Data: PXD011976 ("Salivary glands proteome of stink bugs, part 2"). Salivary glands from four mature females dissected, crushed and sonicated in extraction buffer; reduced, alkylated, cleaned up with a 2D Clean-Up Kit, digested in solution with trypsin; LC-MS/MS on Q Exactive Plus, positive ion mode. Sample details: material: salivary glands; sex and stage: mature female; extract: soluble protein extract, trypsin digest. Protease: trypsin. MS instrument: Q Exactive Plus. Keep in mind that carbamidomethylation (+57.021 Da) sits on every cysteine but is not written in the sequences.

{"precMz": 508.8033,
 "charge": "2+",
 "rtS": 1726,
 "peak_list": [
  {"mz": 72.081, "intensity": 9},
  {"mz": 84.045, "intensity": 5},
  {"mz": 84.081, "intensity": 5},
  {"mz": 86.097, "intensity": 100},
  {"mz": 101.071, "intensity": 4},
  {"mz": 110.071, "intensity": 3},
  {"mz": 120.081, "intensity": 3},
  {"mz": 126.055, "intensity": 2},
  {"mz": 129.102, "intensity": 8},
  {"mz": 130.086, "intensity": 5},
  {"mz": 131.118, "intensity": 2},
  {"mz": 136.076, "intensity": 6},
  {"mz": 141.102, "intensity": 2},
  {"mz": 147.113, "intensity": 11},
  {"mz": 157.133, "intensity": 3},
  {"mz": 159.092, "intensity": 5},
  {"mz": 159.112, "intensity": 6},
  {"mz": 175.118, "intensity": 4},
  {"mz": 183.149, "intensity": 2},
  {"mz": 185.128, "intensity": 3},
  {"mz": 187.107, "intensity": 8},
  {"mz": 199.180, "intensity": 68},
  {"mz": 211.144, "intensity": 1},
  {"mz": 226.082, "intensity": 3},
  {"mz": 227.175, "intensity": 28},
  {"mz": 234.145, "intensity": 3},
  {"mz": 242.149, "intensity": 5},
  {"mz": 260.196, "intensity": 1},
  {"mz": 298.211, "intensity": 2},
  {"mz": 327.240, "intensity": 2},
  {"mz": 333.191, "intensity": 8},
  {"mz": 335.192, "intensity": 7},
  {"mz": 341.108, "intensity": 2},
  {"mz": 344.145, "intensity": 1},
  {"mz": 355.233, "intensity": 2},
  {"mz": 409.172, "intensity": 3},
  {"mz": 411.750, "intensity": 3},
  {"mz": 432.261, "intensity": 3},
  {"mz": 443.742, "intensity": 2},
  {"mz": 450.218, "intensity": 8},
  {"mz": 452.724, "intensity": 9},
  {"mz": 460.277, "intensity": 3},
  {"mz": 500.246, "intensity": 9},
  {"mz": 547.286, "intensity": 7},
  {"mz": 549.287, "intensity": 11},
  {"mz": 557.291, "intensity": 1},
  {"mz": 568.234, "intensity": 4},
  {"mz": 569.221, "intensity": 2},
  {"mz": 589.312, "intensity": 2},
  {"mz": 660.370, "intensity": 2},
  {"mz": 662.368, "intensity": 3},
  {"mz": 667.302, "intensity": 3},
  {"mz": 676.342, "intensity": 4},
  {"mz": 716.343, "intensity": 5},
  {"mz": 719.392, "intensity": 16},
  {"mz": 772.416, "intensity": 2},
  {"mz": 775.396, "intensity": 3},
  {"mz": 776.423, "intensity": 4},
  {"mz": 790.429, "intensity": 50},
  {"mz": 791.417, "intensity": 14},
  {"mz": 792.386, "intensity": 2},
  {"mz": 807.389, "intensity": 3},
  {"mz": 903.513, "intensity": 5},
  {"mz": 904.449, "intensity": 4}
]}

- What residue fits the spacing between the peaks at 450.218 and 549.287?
  Spacing 99.069 -> valine (V), residue mass 99.068.

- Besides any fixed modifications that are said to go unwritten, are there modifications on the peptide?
  No modification to report.

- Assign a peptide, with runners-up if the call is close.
  LLAGIVDTSK
Estimated probability: 0.99

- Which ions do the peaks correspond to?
  immonium V 72.081, immonium K-NH3 84.081, immonium L/I 86.097, y1-H2O+ 129.102, y1-NH3+ 130.086, y1+ 147.113, LA-CO internal 157.133, LA internal 185.128, a2+ 199.180, b2+ 227.175, y2+ 234.145, LAG internal 242.149, b3+ 298.211, a4+ 327.240, y3+ 335.192, b4+ 355.233, y9-NH3++ 443.742, y4+ 450.218, y5+ 549.287, y6+ 662.368, y7+ 719.392, y8-H2O+ 772.416, y8+ 790.429, y9+ 903.513

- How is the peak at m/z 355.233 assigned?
  For m/z 355.233, the assignment is b4+: the first 4 residues (LLAG), charge 1+.

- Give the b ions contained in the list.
  b2, b3 and b4.

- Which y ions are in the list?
  y1, y2, y3, y4, y5, y6, y7, y8 and y9.

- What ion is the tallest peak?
  m/z 86.097 = immonium L/I; the immonium ion of leucine or isoleucine.